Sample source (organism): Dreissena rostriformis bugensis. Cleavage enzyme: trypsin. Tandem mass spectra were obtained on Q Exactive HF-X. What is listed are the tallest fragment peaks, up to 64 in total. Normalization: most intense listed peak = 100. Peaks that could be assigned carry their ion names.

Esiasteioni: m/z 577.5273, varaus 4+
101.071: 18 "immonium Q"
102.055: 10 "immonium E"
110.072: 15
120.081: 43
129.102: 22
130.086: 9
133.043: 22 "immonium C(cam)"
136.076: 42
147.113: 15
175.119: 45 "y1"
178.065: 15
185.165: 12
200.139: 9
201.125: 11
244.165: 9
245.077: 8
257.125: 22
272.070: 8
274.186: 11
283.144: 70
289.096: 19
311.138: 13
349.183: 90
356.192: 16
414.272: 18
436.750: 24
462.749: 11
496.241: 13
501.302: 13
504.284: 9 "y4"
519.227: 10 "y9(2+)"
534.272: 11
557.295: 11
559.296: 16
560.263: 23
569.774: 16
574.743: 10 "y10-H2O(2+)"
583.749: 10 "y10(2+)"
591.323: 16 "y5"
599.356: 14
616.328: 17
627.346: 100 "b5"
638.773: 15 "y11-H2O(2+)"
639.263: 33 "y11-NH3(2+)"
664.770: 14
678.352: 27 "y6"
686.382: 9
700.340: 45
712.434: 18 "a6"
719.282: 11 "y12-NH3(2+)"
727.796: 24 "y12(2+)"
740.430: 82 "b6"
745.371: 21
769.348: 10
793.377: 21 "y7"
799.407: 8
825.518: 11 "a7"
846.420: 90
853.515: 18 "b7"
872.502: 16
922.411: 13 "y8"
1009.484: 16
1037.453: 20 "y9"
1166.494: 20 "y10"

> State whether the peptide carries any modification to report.
Yes. Modification list: carbamidomethylation on C8.

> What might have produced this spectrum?
LRDIEIIC[+57.0215]QEDEDSSSNKR
Estimated confidence: firm

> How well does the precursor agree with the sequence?
Theoretical m/z 577.5275; mass error -0.3 ppm.

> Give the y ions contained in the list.
y1, y4, y5, y6, y7, y8, y9, y10 and y12.

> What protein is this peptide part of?
Microtubule-associated protein RP/EB family member 1 (DPMN_155014, A0A9D4J7I1, Dreissena polymorpha), residues 237 to 255.